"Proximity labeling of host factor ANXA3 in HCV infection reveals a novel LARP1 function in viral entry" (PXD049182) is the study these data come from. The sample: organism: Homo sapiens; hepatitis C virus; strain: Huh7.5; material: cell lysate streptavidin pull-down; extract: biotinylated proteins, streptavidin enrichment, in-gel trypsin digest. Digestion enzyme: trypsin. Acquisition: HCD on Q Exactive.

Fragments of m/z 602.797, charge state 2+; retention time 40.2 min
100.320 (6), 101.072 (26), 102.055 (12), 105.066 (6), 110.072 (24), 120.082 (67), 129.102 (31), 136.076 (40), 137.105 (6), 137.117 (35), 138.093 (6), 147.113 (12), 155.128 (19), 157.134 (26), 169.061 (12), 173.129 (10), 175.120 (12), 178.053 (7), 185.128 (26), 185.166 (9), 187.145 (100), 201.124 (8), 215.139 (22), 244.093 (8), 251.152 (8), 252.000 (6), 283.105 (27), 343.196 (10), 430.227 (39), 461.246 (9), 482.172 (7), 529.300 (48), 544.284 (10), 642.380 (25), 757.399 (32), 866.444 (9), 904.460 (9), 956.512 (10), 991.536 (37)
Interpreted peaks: 102.055 a1, 120.082 immonium F, 169.061 b2-H2O, 185.128 y1, 283.105 b3-H2O, 343.196 y3, 430.227 y4, 529.300 y5, 642.380 y6, 757.399 y7, 904.460 y8
Proposed sequence: EGNFDIVSGTR[Label:13C(6)15N(4)] (99%)
Intensity explained: 38% | Cleavages seen: 7 of 10 | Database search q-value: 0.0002 | Protein: Dolichol-phosphate mannosyltransferase subunit 1 (DPM1, O60762) | Residues: 137-147 | Measured neutral mass: 1203.579 Da | Residues the ladder does not order: E1-N3, G9-T10